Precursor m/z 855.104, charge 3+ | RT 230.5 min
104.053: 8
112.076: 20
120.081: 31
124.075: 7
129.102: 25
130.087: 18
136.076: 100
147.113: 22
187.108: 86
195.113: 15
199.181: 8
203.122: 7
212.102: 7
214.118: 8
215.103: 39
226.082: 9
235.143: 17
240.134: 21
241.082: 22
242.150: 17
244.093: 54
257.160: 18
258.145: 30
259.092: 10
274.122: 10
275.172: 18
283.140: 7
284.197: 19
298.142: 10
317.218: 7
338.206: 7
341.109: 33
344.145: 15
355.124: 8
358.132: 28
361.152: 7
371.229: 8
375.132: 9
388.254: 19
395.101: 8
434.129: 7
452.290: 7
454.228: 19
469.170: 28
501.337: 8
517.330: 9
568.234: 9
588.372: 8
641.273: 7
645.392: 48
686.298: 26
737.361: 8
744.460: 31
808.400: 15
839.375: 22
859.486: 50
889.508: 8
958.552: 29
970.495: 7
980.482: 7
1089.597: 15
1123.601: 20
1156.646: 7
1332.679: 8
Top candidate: DVEENVGLIVYN[+0.9840]GAMVDVGSLLQK
Certainty: 0.99
Alternatives: none
Modified residues: deamidation on N12
Formula: C112H183N27O39S
Calculated mass: 2562.2887 Da
Bonds covered: 14 of 23
Protein match: Cell division cycle and apoptosis regulator protein 1 (CCAR1, Q8IX12)
Residues: 1017-1040
Precursor neutral mass: 2562.290 Da
Residues the ladder does not order: D1-V2, E4-V6, G7-Y11, N12-A14
Assignments: 147.11 y1+, 275.17 y2+, 388.25 y3+, 501.34 y4+, 588.37 y5+, 645.39 y6+, 744.46 y7+, 859.49 y8+, 958.55 y9+, 1089.60 y10+, 1332.68 y13+, 215.10 b2+, 344.15 b3+, 686.30 b6+, 129.10 y1-H2O+, 130.09 y1-NH3+, 257.16 y2-H2O+, 258.15 y2-NH3+, 371.23 y3-NH3+, 839.38 b8-NH3+, 187.11 a2+, 214.12 internal NV, 226.08 internal EN-H2O, 241.08 internal EE-H2O, 242.15 internal LQ, 244.09 internal EN, 259.09 internal EE, 284.20 internal GLI, 375.13 internal N[+0.9840]GAM, 104.05 Imm-M, 136.08 Imm-Y

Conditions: The biological material was derived from Homo sapiens. Experimental condition: strain: HUVEC (primary human umbilical vein endothelial cells); material: endothelial cells; treatment: interleukin 1-beta; extract: nuclear protein fraction; method: label-free DDA, Q Exactive. Digestion was done with trypsin. Fragmentation method: HCD.